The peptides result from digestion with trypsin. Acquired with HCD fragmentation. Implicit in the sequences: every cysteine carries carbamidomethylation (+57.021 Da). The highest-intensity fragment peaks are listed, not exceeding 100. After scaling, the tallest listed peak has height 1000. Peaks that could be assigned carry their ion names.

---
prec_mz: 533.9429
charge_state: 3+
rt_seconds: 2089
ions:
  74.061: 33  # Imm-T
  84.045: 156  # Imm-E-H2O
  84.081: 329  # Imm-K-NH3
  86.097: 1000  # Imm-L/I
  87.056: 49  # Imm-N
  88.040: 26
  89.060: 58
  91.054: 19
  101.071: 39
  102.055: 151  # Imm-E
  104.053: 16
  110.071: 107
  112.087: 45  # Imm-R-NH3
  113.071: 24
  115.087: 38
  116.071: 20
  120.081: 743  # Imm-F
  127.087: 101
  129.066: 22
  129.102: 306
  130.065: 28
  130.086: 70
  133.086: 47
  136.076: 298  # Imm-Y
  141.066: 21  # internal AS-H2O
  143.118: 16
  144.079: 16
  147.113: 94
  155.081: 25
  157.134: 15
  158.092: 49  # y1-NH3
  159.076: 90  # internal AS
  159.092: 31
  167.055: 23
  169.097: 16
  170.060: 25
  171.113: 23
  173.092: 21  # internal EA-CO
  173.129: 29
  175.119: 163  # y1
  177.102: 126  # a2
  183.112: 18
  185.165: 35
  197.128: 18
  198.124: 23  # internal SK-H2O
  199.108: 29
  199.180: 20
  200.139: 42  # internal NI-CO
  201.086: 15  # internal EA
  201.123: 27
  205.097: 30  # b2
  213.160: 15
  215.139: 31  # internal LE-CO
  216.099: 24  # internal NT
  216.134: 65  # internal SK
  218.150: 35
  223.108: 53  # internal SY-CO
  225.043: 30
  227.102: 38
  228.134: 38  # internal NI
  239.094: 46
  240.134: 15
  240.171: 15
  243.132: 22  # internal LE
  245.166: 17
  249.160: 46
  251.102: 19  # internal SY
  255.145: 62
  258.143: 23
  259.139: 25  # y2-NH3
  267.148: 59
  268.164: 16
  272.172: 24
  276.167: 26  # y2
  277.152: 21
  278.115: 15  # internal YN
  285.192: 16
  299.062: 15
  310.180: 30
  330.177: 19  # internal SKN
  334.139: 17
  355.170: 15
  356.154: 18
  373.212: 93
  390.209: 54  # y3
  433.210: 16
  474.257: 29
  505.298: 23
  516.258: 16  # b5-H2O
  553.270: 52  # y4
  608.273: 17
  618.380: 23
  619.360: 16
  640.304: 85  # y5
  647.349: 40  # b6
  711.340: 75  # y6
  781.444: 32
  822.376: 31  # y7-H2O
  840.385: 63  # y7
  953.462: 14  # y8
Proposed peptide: GFSKNILEASYNTR
P(correct): 99%
Modified residues: none
Molecular formula: C70H110N20O23
Monoisotopic mass: 1598.8053 Da
Precursor mass error: +1.0 ppm
Intensity explained: 65%
Observed mass: 1598.807 Da